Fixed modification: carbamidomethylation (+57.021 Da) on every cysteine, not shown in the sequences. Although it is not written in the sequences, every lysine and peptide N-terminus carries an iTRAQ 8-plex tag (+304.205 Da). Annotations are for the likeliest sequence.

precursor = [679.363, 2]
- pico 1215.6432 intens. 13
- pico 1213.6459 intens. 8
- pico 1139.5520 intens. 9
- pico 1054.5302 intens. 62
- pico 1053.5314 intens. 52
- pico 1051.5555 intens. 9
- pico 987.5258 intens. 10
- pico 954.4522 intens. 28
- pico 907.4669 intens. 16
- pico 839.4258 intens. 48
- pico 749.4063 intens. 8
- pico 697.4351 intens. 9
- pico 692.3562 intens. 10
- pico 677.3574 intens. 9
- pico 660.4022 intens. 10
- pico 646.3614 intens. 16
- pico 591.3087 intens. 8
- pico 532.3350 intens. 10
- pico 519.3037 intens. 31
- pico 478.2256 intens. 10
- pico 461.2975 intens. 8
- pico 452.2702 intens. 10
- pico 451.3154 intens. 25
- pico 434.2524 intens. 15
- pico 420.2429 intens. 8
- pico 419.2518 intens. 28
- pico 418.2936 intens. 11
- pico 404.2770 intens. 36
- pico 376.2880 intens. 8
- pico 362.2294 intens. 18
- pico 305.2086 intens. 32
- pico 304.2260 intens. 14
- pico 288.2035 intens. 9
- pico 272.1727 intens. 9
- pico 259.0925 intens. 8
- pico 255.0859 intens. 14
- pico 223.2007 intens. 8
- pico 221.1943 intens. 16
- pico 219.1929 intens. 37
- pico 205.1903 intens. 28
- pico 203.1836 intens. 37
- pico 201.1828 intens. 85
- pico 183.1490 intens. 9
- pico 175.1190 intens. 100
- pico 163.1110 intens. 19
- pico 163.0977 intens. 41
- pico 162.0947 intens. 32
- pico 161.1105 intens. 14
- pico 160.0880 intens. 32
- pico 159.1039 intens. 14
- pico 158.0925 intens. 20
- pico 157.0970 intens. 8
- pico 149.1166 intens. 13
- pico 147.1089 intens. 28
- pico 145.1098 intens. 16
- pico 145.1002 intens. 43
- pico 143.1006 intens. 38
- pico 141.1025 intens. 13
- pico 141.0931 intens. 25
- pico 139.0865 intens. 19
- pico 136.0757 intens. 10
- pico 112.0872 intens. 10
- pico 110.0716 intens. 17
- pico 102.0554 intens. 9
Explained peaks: 175.12 (y1) | 839.43 (y7) | 404.28 (b1) | 519.30 (b2) | 954.45 (y8) | 158.09 (y1-NH3) | 478.23 (y4) | 112.09 (Imm-R-NH3) | 692.36 (y6) | 102.06 (Imm-E) | 591.31 (y5) | 376.29 (a1) | 749.41 (b4-H2O)
Likeliest peptide: VDFTLSSER
How sure: almost certain, 99%
Runners-up: none
Intensity explained: 24% | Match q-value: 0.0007 | Observed mass: 1356.711 Da

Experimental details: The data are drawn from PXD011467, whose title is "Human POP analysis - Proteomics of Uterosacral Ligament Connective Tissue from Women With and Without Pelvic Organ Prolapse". Organism: Homo sapiens. Conditions of this sample: material: uterosacral ligament connective tissue. For digestion, trypsin was used. The instrument in this experiment was Q Exactive.